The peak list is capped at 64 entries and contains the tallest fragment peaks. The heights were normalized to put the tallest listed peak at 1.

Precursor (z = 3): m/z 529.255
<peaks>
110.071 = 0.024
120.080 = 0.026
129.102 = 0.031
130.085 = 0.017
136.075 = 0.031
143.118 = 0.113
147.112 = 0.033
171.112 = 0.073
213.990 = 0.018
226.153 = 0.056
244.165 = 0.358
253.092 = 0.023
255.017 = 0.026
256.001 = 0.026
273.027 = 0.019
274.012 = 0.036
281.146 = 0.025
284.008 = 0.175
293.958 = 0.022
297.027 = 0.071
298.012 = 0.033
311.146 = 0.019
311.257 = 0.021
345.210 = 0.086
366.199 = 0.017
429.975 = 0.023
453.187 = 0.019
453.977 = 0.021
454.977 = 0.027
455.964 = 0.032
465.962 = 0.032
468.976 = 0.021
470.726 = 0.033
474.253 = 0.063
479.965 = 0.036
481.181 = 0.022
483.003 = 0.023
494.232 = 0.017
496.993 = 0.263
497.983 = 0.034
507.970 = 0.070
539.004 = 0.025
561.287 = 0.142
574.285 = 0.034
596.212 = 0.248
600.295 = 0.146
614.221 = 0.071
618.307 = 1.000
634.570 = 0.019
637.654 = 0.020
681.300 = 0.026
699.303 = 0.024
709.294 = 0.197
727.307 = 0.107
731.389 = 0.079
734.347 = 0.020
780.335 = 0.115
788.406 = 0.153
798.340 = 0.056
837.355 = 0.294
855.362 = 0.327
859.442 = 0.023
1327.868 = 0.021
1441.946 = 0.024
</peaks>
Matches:
- Q[Deamidated]TMHDLAGLGSETPK, probability 99%
Modified residues: deamidation on Q1
Formula: C66H108N18O25S
Calculated monoisotopic mass: 1584.7454 Da
Backbone bonds with an ion: 10 of 14
Protein's organism: Homo sapiens
Observed mass: 1584.743 Da
Order not shown by the fragments: Q1-D5
Peak labels: 147.112: y1 | 244.165: y2 | 345.210: y3 | 474.253: y4 | 561.287: y5 | 281.146: y5^2+ | 618.307: y6 | 731.389: y7 | 366.199: y7^2+ | 788.406: y8 | 859.442: y9 | 614.221: b5 | 727.307: b6 | 798.340: b7 | 855.362: b8 | 129.102: y1-H2O | 130.085: y1-NH3 | 226.153: y2-H2O | 600.295: y6-H2O | 481.181: b4-H2O | 596.212: b5-H2O | 709.294: b6-H2O | 780.335: b7-H2O | 837.355: b8-H2O | 143.118: GL-CO internal | 171.112: GL internal | 253.092: HD internal | 110.071: Imm-H

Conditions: The sample under study is from Homo sapiens. Fragmentation technique: HCD.